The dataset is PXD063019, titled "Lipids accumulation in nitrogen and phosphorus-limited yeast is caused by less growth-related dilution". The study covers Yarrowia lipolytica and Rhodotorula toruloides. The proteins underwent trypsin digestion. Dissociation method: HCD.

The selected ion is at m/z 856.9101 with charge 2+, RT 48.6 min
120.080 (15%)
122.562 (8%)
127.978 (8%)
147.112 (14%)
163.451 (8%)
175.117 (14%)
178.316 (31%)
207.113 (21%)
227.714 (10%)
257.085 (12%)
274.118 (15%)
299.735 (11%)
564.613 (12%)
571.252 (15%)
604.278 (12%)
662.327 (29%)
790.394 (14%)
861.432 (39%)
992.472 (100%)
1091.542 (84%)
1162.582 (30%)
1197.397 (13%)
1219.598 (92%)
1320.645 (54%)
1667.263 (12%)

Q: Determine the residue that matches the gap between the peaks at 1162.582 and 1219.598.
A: A difference of 57.016 is observed; it matches glycine (G), residue mass 57.021.

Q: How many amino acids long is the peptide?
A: 17 residues.

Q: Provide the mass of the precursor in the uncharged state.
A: That works out to 1711.806 Da: (m/z − 1.00728) × 2.

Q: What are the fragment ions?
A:
m/z 147.112: y1
m/z 662.327: y6
m/z 790.394: y7
m/z 861.432: y8
m/z 992.472: y9
m/z 1091.542: y10
m/z 1162.582: y11
m/z 1219.598: y12
m/z 1320.645: y13
m/z 274.118: b3-H2O
m/z 604.278: b7-H2O
m/z 207.113: a2
m/z 120.080: Imm-F

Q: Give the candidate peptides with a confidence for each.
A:
  FSGTTGAVMAQSEEGLK (prob. 0.99)

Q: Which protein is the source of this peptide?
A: RHTO0S08e05204g1_1 (RHTO0S_08e05204g, A0A061B7A1, Rhodotorula toruloides), residues 273 to 289; the same sequence is also encoded elsewhere (other genes: 1).

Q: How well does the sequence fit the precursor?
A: That is an error of -1.8 ppm, since the calculated m/z is 856.9116.

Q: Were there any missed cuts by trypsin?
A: No missed sites.